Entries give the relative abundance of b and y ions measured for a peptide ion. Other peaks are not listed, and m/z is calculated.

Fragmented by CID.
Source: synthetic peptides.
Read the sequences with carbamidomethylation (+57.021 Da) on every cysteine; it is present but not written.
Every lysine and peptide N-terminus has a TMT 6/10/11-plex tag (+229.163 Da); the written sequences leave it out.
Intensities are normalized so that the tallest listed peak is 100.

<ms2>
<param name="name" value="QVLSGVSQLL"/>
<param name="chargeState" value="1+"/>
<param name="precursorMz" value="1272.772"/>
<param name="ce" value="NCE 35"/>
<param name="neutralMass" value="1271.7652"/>
<mz_values>358.229 457.297 570.381 657.413 714.435 813.503 816.483 900.535 915.551 1028.594 1141.678</mz_values>
<intensity_values>4 15 31 25 39 81 2 34 1 81 100</intensity_values>
<annotation>"b1" "b2" "b3" "b4" "b5" "b6" "y8" "b7" "y9" "b8" "b9"</annotation>
</ms2>

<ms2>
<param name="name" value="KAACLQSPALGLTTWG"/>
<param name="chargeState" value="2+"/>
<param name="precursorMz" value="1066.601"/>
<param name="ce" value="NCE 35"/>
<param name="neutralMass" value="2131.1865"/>
<mz_values>464.214 577.298 587.428 634.320 657.884 658.465 693.402 729.502 747.404 749.944 778.455 818.441 834.997 885.521 889.533 915.493 936.045 1002.525 1029.084 1130.584 1217.708 1243.668 1385.797 1403.699 1498.882 1555.903 1668.987 1770.035</mz_values>
<intensity_values>1 1 8 1 4 5 52 9 4 68 87 1 100 70 9 23 45 27 18 39 55 1 21 1 22 5 9 3</intensity_values>
<annotation>"y4" "y5" "b1" "y6" "b8(2+)" "b2" "b9(2+)" "b3" "y7" "b10(2+)" "b11(2+)" "y8" "b12(2+)" "b13(2+)" "b4" "y9" "b14(2+)" "y10" "b15(2+)" "y11" "b7" "y12" "b9" "y13" "b10" "b11" "b12" "b13"</annotation>
</ms2>

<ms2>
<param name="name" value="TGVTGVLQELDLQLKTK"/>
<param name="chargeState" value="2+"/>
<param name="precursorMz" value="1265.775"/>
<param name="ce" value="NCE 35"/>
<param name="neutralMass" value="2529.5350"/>
<mz_values>376.276 388.239 477.323 487.308 588.355 645.377 708.963 744.445 773.484 834.581 837.514 857.529 894.056 943.590 947.665 972.101 985.588 1022.625 1027.617 1072.159 1075.724 1078.141 1100.669 1114.631 1188.808 1227.715 1303.835 1342.742 1416.919 1455.826 1545.962 1583.884 1674.020 1696.968 1787.104 1886.173 1943.194</mz_values>
<intensity_values>3 2 8 10 7 12 2 24 3 20 2 18 5 2 22 6 14 11 10 2 16 7 13 25 100 22 20 82 21 16 17 18 17 11 30 3 11</intensity_values>
<annotation>"y1" "b2" "y2" "b3" "b4" "b5" "y8(2+)" "b6" "y9(2+)" "y3" "y10(2+)" "b7" "y11(2+)" "y12(2+)" "y4" "y13(2+)" "b8" "y14(2+)" "b15(2+)" "y15(2+)" "y5" "b16(2+)" "y16(2+)" "b9" "y6" "b10" "y7" "b11" "y8" "b12" "y9" "b13" "y10" "b14" "y11" "y12" "y13"</annotation>
</ms2>

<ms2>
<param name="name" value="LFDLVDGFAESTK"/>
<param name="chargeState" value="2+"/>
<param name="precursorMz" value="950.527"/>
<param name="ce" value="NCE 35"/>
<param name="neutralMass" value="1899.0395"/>
<mz_values>343.254 376.276 477.323 490.323 542.280 564.355 605.350 693.398 718.434 764.435 817.502 911.504 932.529 968.525 989.551 1083.552 1136.619 1182.620 1207.656 1295.704 1336.699 1410.731 1423.731 1524.778 1557.800</mz_values>
<intensity_values>11 12 7 11 3 24 84 11 24 17 24 8 97 100 6 29 10 16 7 50 13 10 3 4 13</intensity_values>
<annotation>"b1" "y1" "y2" "b2" "y8(2+)" "y3" "b3" "y4" "b4" "y5" "b5" "y6" "b6" "y7" "b7" "y8" "b8" "y9" "b9" "y10" "b10" "y11" "b11" "b12" "y12"</annotation>
</ms2>

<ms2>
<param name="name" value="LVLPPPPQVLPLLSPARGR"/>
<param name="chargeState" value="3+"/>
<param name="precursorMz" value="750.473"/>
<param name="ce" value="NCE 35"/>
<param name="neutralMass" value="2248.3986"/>
<mz_values>230.143 343.254 442.323 483.796 540.338 555.407 556.331 589.872 643.363 652.460 653.901 702.428 756.448 799.480 846.565 848.007 869.532 904.549 943.618 954.083 966.584 1009.640 1038.151 1071.676 1079.668 1170.745 1178.737 1283.829 1403.848</mz_values>
<intensity_values>10 21 29 6 3 49 13 4 5 6 4 5 2 14 1 100 3 57 2 14 16 3 7 4 2 2 1 4 1</intensity_values>
<annotation>"y4(2+)" "b1" "b2" "y9(2+)" "y10(2+)" "b3" "y5" "y11(2+)" "y6" "b4" "y12(2+)" "y13(2+)" "y7" "y15(2+)" "b6" "y16(2+)" "y8" "y17(2+)" "b7" "y18(2+)" "y9" "b17(2+)" "b18(2+)" "b8" "y10" "b9" "y11" "b10" "y13"</annotation>
</ms2>

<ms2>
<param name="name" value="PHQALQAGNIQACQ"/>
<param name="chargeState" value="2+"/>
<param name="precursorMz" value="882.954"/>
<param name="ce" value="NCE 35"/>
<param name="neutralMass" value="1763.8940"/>
<mz_values>307.107 378.144 464.282 488.282 506.203 516.793 573.815 592.340 619.287 630.357 663.378 694.386 729.904 733.330 776.462 790.351 809.920 861.388 904.520 975.557 989.447 1032.579 1102.531 1146.622 1173.568 1259.706 1301.627 1387.764 1458.802</mz_values>
<intensity_values>4 3 8 13 8 5 34 12 3 71 15 94 100 1 37 6 54 16 44 42 8 12 4 23 3 58 3 17 14</intensity_values>
<annotation>"y2" "y3" "b2" "b7(2+)" "y4" "b8(2+)" "b9(2+)" "b3" "y5" "b10(2+)" "b4" "b11(2+)" "b12(2+)" "y6" "b5" "y7" "b13(2+)" "y8" "b6" "b7" "y9" "b8" "y10" "b9" "y11" "b10" "y12" "b11" "b12"</annotation>
</ms2>